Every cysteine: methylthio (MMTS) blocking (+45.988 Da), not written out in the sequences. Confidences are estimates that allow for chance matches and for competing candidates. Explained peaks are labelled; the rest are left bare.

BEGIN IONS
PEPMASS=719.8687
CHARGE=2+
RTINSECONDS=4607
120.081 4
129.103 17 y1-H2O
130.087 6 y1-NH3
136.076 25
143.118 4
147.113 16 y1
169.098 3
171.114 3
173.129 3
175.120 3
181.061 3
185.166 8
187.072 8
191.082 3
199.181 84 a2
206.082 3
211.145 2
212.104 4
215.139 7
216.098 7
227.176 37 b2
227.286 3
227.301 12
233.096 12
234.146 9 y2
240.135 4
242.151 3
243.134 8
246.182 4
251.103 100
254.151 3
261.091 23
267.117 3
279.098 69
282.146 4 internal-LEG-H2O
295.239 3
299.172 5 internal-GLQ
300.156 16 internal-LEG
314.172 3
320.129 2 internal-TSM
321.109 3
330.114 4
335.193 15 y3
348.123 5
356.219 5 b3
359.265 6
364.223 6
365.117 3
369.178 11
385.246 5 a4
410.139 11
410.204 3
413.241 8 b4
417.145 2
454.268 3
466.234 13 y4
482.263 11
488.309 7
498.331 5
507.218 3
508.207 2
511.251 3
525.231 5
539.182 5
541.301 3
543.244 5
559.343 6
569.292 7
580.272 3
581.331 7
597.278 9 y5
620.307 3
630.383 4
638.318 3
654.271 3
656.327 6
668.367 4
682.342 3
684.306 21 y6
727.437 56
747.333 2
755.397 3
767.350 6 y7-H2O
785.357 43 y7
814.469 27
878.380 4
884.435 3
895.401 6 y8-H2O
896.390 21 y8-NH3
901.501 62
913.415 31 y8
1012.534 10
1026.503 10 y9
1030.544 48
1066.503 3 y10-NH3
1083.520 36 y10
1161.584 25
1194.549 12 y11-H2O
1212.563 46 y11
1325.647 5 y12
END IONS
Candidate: LLEGLQTSMMTSK
Estimated confidence: high, 99%
Theoretical neutral mass: 1437.7207 Da
Error: +1.5 ppm
Order not shown by the fragments: none

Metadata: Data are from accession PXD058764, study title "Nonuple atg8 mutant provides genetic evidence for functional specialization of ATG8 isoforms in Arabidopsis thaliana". Material from Arabidopsis thaliana was analysed. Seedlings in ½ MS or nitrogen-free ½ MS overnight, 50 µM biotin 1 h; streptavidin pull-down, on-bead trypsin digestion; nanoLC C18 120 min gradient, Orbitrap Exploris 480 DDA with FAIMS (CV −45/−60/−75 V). The sample: strain: Col-0; material: seedlings, 7-day-old; extract: streptavidin pull-down of biotinylated proteins, on-bead trypsin digest. The digest was prepared with trypsin. Acquisition details: instrument Orbitrap Exploris 480, fragmentation HCD.